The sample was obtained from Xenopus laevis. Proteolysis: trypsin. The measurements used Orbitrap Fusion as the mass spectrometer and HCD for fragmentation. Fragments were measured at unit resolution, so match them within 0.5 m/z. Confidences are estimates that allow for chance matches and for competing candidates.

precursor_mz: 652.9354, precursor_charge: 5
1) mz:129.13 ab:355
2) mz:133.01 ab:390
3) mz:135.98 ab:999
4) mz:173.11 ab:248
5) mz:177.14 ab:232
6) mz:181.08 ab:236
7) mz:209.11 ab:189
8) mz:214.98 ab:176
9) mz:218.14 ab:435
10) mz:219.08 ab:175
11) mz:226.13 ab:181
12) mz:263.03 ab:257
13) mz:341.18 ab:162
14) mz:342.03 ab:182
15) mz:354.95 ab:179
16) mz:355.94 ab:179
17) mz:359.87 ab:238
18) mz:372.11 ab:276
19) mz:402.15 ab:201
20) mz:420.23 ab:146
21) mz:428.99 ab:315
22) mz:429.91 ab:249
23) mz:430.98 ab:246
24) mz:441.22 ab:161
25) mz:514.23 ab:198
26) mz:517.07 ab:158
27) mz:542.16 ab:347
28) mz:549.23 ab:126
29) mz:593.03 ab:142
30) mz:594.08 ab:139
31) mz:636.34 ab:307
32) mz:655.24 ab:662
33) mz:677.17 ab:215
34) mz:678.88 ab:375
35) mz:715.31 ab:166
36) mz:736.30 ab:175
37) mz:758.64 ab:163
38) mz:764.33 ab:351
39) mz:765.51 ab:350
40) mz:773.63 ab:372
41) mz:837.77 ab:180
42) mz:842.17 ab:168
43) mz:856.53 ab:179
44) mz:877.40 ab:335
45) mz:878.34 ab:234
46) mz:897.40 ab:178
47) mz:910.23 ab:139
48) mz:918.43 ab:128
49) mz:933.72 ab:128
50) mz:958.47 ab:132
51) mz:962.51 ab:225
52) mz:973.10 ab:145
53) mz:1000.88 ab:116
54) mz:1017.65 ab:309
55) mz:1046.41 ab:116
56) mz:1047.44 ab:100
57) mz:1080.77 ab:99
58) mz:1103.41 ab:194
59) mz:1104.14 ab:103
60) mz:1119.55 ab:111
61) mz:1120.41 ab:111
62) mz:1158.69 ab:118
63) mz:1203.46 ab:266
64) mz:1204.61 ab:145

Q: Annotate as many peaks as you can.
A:
mz,ion
218.14,y2 +AK
420.23,y4 +SD
549.23,y5 +E
764.33,y7 +SK
877.40,y8 +L
1119.55,y10 +EL
773.63,y14++
842.17,y15++ +H
962.51,y18++ +GLA
209.11,b2 +AH
372.11,b3 +Y
428.99,b4 +G
214.98,b4++
542.16,b5 +L
655.24,b6 +L
1046.41,b9 +FDE
129.13,y1-H2O
1017.65,y19-H2O++
181.08,a2
514.23,a5
402.15,y4-H2O or b7++
677.17,y6 or b18+++
135.98,imm. Y
878.34,y8 isotope

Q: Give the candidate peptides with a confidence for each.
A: AHYGLLFDEYQGLAHLEALELLSKESDAK (confidence 99%)

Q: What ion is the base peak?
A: It is imm. Y at m/z 135.98: the immonium ion of tyrosine.

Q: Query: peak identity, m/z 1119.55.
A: The signal at m/z 1119.55 is annotated y10: the last 10 residues (ELLSKESDAK), charge 1+.

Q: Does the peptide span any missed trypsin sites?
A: 1 missed, following K24.

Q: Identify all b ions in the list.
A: b2, b3, b4, b5, b6 and b9.